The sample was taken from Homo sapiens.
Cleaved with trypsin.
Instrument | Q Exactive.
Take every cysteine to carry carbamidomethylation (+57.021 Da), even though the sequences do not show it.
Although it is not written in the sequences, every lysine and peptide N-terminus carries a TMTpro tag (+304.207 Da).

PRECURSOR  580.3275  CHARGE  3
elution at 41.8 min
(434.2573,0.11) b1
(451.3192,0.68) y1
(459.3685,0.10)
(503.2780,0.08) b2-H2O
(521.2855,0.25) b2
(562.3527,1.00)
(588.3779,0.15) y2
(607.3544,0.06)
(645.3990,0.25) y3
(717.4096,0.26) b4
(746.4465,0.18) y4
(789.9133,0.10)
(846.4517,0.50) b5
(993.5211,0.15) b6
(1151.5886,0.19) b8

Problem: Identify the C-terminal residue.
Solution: Lysine (K)

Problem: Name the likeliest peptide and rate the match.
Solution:
#1 ESPVEFTGHK, 0.99

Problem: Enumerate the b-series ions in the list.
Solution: b1, b2, b4, b5, b6 and b8.

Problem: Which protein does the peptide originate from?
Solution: Polynucleotide 5'-hydroxyl-kinase NOL9 (NOL9, Q5SY16), residues 486 to 495.

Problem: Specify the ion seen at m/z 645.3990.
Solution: What appears at m/z 645.3990 is y3, namely the last 3 residues (GHK), charge 1+.